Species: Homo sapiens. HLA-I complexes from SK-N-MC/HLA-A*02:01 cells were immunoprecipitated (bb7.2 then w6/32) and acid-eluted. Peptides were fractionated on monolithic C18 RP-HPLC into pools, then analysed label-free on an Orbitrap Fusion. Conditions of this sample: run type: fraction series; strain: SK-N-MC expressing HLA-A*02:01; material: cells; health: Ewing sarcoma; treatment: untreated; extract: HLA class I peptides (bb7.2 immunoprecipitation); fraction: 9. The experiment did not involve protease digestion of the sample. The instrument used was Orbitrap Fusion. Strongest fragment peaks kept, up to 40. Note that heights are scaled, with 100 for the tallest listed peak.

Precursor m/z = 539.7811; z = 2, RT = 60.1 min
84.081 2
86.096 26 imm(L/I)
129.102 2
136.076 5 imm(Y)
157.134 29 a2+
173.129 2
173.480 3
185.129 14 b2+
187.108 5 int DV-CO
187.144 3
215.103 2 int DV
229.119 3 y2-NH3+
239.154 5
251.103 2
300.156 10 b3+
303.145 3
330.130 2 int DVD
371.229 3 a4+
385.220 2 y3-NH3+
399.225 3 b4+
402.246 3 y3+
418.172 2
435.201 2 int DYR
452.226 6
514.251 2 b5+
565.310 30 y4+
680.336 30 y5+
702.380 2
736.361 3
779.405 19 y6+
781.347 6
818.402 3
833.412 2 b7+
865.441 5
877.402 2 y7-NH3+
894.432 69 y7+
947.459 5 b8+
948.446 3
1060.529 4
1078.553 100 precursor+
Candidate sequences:
1. ALDVDYRNI (secure)
Modified residues: none; Precursor error: +2.0 ppm; Share of listed intensity explained: 87%; Bonds covered: 7 of 8; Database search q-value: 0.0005; Source protein: Crooked neck-like protein 1 (CRNKL1, Q9BZJ0); Organism: Homo sapiens